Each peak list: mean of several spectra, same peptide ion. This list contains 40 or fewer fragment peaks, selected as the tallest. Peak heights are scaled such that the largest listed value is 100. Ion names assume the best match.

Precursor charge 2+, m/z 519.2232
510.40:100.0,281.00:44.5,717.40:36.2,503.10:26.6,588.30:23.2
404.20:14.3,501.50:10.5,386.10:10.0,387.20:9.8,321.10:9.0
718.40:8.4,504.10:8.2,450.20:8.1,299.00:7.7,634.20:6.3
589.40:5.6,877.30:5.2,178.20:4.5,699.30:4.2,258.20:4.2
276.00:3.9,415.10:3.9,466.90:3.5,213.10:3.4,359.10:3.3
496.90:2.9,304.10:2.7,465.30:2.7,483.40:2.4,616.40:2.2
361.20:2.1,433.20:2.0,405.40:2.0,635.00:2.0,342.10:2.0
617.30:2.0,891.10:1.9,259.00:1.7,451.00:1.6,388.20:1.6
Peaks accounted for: y2 276.00; y3 404.20; y5 588.30; y6 717.40; y6^2 359.10; y7 877.30; b2 321.10; b3 450.20; b5 634.20; y2-H2O 258.20; y3-H2O 386.10; y6-H2O 699.30; b4-H2O 503.10; parent-H2O^2 510.40; y3 M+1 405.40; b4-H2O M+1 504.10; y5 M+1 589.40; y6 M+1 718.40
Best hit: C[+57.0215]C[+57.0215]EAIQEK
Confidence: secure
PTMs: carbamidomethylation on C1 and carbamidomethylation on C2
Molecular formula: C40H68N12O16S2
Bond coverage: 5 of 7
Protein match: Alpha N-terminal protein methyltransferase 1 (tae1, O13748)
Organism: Schizosaccharomyces pombe

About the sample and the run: The sample was prepared from Schizosaccharomyces pombe. Dissociation method: CID. The fragment scans are low resolution (about ±0.5 m/z).